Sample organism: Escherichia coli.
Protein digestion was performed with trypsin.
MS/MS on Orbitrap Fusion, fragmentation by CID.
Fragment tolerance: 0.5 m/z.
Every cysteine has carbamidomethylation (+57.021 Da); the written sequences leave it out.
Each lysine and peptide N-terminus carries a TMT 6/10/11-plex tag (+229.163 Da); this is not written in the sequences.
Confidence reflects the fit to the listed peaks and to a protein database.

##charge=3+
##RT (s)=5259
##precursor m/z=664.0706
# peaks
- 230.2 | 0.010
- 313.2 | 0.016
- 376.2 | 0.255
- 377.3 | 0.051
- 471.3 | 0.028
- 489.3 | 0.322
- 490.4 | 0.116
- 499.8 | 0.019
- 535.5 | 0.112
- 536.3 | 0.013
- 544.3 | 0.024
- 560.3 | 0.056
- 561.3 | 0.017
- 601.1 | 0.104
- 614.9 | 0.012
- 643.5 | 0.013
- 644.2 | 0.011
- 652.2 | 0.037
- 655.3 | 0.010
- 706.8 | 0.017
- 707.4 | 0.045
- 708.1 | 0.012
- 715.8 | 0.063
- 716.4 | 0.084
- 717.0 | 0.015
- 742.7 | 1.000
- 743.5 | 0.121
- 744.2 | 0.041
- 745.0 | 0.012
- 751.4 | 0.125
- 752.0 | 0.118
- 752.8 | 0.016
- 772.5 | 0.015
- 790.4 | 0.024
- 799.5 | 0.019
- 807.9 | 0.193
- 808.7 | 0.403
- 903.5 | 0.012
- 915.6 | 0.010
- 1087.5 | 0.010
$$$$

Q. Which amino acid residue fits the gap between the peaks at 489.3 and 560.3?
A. The gap amounts to 71.0; the matching residue is alanine (A) at residue mass 71.0.

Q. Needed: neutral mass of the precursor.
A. 1989.190 Da. Working: subtract the proton mass 1.00728 from the m/z, then multiply by 3.

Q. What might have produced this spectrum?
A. TAIESALTALETALK, probability 99%

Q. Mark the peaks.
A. {"742.7": "b13-H2O++", "489.3": "y2", "376.2": "y1", "807.9": "b14++", "751.4": "b13++", "490.4": "y2 isotope", "535.5": "b9-H2O++", "601.1": "b10++", "716.4": "b12++", "560.3": "y3", "377.3": "y1 isotope", "471.3": "y2-H2O", "544.3": "b9++", "790.4": "y5", "561.3": "y3 isotope"}

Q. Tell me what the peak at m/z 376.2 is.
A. The ion y1 gives the peak at m/z 376.2; it corresponds to the last residue (K), charge 1+.

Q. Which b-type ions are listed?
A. b9, b10, b12, b13 and b14.

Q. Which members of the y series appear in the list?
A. y1, y2, y3 and y5.

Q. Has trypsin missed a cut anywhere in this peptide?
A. No missed cleavages.